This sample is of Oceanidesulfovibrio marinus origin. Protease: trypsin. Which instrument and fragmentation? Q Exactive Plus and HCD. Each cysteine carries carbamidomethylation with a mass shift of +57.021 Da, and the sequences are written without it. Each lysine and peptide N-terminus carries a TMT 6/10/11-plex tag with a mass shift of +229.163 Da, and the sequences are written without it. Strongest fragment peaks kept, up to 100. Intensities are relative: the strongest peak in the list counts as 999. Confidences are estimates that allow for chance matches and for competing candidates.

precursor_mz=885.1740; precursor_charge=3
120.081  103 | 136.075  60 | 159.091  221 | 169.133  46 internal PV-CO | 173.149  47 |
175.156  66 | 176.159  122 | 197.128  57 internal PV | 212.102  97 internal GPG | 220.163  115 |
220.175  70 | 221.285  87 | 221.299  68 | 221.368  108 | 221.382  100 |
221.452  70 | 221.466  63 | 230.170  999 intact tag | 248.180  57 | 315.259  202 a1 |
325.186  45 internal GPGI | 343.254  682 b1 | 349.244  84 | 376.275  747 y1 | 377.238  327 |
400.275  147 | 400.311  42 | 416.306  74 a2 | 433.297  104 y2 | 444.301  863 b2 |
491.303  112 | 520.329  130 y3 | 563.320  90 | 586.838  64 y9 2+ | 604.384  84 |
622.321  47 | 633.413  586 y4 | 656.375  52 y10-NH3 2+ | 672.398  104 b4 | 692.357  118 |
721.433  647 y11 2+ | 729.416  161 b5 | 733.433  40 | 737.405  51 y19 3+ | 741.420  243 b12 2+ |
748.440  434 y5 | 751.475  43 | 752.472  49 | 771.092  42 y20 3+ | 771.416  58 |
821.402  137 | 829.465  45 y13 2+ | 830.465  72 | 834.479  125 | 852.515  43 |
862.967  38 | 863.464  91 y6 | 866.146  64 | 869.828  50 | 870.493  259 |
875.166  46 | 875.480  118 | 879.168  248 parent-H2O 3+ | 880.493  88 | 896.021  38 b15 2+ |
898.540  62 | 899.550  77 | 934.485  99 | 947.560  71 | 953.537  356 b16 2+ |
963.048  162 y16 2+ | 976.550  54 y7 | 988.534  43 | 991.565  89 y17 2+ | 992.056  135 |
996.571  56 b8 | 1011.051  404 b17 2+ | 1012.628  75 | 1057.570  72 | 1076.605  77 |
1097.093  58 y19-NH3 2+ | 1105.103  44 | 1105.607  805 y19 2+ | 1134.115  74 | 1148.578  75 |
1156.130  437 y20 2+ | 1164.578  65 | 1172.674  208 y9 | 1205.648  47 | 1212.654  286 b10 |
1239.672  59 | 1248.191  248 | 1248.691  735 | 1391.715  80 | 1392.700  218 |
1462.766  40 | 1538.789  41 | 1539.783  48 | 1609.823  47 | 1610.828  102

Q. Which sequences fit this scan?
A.
1. LTPMGPGISELRPVLDN(deam)LSGK 0.99